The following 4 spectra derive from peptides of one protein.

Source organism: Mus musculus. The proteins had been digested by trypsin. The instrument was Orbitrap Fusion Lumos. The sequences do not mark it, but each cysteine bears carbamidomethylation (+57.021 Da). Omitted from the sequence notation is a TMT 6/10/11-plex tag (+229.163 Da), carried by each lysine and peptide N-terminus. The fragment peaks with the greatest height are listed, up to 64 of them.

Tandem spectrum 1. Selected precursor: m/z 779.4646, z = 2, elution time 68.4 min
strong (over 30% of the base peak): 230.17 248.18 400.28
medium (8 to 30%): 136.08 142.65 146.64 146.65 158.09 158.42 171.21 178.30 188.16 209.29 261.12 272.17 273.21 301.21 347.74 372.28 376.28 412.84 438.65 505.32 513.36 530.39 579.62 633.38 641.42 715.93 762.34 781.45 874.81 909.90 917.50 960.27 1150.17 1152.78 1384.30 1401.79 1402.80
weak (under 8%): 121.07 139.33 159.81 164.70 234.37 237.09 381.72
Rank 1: AVIQHFQEK (99%)
Fragment annotation:
m/z 230.17: cleaved tag
m/z 273.21: a1
m/z 301.21: b1
m/z 372.28: a2
m/z 376.28: y1
m/z 381.72: y4-H2O(2+)
m/z 400.28: b2
m/z 505.32: y2
m/z 513.36: b3
m/z 633.38: y3
m/z 641.42: b4
m/z 917.50: y5

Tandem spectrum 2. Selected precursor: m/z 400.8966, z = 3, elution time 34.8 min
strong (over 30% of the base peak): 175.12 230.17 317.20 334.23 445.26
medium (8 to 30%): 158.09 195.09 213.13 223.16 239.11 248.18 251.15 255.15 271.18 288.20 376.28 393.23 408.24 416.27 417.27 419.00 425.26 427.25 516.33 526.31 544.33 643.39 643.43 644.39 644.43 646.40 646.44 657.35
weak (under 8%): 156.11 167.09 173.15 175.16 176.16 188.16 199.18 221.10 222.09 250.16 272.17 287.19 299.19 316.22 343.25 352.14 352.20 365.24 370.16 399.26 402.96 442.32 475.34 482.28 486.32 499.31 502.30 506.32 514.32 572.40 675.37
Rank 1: SQVMTHLR (99%)
Fragment annotation:
m/z 158.09: y1-NH3
m/z 175.12: y1
m/z 213.13: y3(2+)
m/z 221.10: internal-TH-H2O
m/z 223.16: internal-HL-CO
m/z 230.17: cleaved tag
m/z 239.11: internal-TH
m/z 251.15: internal-HL
m/z 255.15: y4-NH3(2+)
m/z 271.18: y2-NH3
m/z 288.20: y2
m/z 317.20: b1
m/z 352.14: internal-MTH-H2O
m/z 352.20: internal-THL
m/z 370.16: internal-MTH
m/z 408.24: y3-NH3
m/z 417.27: a2
m/z 425.26: y3
m/z 427.25: b2-H2O
m/z 445.26: b2
m/z 516.33: a3
m/z 526.31: y4
m/z 544.33: b3
m/z 657.35: y5
m/z 675.37: b4

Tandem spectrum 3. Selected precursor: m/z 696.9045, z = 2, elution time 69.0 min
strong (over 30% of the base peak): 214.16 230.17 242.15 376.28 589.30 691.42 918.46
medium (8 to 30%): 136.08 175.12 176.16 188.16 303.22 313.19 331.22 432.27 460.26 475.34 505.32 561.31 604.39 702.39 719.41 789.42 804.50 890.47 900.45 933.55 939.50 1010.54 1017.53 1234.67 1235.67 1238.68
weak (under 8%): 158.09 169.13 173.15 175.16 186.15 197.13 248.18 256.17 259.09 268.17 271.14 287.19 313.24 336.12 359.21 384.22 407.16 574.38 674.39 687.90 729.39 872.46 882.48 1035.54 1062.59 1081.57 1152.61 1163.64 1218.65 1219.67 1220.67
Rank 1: TEEISEVK (99%)
Fragment annotation:
m/z 230.17: cleaved tag
m/z 259.09: internal-EE
m/z 303.22: a1
m/z 331.22: b1
m/z 376.28: y1
m/z 432.27: a2
m/z 460.26: b2
m/z 475.34: y2
m/z 561.31: a3
m/z 589.30: b3
m/z 604.39: y3
m/z 674.39: y4-NH3
m/z 687.90: prec-H2O(2+)
m/z 691.42: y4
m/z 702.39: b4
m/z 789.42: b5
m/z 804.50: y5
m/z 890.47: a6
m/z 900.45: b6-H2O
m/z 918.46: b6
m/z 933.55: y6
m/z 1017.53: b7
m/z 1062.59: y7

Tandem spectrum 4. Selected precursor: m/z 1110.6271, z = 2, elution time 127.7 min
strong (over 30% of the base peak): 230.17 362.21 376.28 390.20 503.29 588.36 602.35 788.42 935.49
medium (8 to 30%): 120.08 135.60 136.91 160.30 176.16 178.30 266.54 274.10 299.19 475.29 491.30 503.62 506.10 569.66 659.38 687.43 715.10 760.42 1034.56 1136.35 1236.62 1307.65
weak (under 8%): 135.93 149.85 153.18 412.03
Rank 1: CLVGEFVSDALLVPDK (99%)
Fragment annotation:
m/z 120.08: immonium F
m/z 230.17: cleaved tag
m/z 274.10: internal-SDA
m/z 362.21: a1
m/z 376.28: y1
m/z 390.20: b1
m/z 475.29: a2
m/z 491.30: y2
m/z 503.29: b2
m/z 588.36: y3
m/z 602.35: b3
m/z 659.38: b4
m/z 687.43: y4
m/z 760.42: a5
m/z 788.42: b5
m/z 935.49: b6
m/z 1034.56: b7
m/z 1236.62: b9
m/z 1307.65: b10

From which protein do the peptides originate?
Amyloid-beta precursor protein (App, P12023).

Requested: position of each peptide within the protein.
CLVGEFVSDALLVPDK (117-132), AVIQHFQEK (430-438), SQVMTHLR (528-535), TEEISEVK (663-670).

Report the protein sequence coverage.
41/770 residues (5%).